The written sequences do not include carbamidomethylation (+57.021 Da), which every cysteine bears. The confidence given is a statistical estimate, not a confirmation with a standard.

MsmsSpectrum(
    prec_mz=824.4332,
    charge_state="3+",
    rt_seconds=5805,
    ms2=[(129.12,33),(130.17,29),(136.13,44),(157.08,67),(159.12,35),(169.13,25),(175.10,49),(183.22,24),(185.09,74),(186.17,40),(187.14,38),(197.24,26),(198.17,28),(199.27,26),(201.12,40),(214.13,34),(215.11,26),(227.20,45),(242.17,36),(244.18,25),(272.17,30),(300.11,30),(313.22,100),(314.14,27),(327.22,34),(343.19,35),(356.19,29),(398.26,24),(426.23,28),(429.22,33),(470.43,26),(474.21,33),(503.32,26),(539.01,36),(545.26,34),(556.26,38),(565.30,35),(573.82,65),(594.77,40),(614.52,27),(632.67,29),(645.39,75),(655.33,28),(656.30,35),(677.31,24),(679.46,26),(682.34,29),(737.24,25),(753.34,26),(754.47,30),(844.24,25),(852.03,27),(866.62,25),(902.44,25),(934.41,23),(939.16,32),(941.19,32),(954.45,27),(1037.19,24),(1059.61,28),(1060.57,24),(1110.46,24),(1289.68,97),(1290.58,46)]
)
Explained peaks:
y8	934.41
y11	1289.68
y11^2	645.39
y14^3	539.01
b2	185.09
b3	313.22
b4	426.23
y1-H2O	129.12
b7-NH3	682.34
a2	157.08
a4	398.26
Imm-Y	136.13
y11 iso1	1290.58
Candidate: AIQIASDSAIVIPEEMIHYGVSK - 60%
Precursor neutral mass: 2470.278 Da

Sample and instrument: Organism of origin: Mycolicibacterium smegmatis. Recorded for this sample: material: whole cells; medium: Middlebrook 7H9; time: mid-exponential phase (OD600 0.8); genotype: wild type. Protein digestion was performed with trypsin. Data were collected on Orbitrap Fusion. Fragments were measured at unit resolution, so match them within 0.5 m/z.